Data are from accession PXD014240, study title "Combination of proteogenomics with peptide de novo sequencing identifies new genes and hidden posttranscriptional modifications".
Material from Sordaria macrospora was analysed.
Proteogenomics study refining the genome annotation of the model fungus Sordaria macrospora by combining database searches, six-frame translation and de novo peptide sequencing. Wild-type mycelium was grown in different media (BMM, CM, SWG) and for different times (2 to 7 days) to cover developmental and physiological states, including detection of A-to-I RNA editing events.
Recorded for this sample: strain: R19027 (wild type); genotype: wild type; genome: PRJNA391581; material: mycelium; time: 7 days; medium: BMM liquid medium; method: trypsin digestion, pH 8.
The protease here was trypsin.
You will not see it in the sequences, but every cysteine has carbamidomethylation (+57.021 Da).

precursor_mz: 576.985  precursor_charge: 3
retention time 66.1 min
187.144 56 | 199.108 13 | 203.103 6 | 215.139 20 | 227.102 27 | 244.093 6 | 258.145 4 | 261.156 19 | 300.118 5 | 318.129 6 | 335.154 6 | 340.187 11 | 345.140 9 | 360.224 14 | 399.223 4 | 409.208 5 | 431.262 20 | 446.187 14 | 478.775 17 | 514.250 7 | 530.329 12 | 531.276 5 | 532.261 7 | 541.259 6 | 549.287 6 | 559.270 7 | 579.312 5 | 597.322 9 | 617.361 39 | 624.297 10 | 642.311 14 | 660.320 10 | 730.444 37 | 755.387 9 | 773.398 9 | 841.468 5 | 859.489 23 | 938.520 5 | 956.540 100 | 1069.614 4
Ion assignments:
mz,ion
261.156,y3
360.224,y4
431.262,y5
530.329,y6
617.361,y7
730.444,y8
859.489,y9
956.540,y10
478.775,y10^2
215.139,b2
532.261,b5
660.320,b6
773.398,b7
399.223,b4-H2O
514.250,b5-H2O
642.311,b6-H2O
755.387,b7-H2O
187.144,a2
199.108,internal-PE-CO
203.103,internal-TT
227.102,internal-PE
244.093,internal-DQ
258.145,internal-SVA
300.118,internal-TTD-H2O
318.129,internal-TTD
340.187,internal-LPE
345.140,internal-TDQ
446.187,internal-TTDQ
597.322,internal-PELSVA
Plausible peptides: {"TITTDQLPELSVAVGGK": 0.99}
Molecular formula: C75H129N19O27 | Observed mass: 1727.933 Da | Cleavage: one end was not made by the enzyme | Residues whose order the peaks leave open: T1-I2, T3-D5, G15-K17